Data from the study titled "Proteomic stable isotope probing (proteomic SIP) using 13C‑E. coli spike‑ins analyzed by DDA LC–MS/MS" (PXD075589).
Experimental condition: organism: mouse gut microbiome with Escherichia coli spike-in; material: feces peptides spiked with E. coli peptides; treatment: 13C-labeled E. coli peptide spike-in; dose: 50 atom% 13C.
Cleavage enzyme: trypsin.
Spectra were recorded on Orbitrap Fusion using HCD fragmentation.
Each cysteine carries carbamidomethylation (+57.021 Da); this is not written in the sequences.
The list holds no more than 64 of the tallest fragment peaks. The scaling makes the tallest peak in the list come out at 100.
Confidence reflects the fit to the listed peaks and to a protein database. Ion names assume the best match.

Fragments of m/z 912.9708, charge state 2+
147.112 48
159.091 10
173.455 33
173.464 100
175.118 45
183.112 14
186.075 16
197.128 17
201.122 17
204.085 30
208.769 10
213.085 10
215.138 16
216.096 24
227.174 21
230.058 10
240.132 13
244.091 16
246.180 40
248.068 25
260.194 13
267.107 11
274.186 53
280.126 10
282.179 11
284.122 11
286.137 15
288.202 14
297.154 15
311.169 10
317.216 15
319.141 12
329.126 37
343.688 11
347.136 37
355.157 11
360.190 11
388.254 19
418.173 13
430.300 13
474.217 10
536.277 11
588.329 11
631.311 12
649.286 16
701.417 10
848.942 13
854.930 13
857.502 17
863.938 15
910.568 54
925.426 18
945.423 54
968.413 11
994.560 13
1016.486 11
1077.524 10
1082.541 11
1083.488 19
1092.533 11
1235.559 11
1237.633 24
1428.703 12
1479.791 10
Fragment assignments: y1 +K at 147.11, y2 +V at 246.18, y3 +A at 317.22, y4 +A at 388.25, y6 +AE at 588.33, y7 +L at 701.42, y9 +GV at 857.50, y10 +H at 994.56, y12 +DQ at 1237.63, b2 +CS at 248.07, b3 +V at 347.14, b4 +A at 418.17, b9 at 968.41, b2-H2O at 230.06, b3-H2O at 329.13, a3 at 319.14, int. GLD at 286.14
Peptide call: CSVAGLDQHGVLAEAAVK (very high)
Modifications: only the fixed ones; Matched intensity: 29%; Bonds covered: 12 of 17; Precursor neutral mass: 1823.927 Da